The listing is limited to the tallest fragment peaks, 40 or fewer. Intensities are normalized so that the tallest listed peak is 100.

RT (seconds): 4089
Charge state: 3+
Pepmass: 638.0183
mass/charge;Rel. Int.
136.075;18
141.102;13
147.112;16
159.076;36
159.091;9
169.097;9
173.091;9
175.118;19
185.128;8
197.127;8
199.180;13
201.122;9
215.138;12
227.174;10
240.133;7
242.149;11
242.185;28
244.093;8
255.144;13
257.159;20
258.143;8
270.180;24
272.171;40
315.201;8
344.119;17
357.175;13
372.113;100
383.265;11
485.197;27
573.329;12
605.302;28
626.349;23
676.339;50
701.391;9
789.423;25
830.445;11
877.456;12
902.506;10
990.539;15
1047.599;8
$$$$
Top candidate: [Carbamidomethyl]-VILQDITELEQANLQK 40%
Fragment annotation:
  147.112 y1
  242.185 a2
  257.159 y2-H2O
  258.143 y2-NH3
  270.180 b2
  383.265 b3
  573.329 y5
  626.349 b5
  701.391 y6

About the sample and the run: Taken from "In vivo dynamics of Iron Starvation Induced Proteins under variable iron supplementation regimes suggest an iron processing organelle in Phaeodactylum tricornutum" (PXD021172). The sample is from Phaeodactylum tricornutum. Recorded for this sample: material: cells. Proteolysis was carried out with trypsin. Acquisition was done on Q Exactive Plus.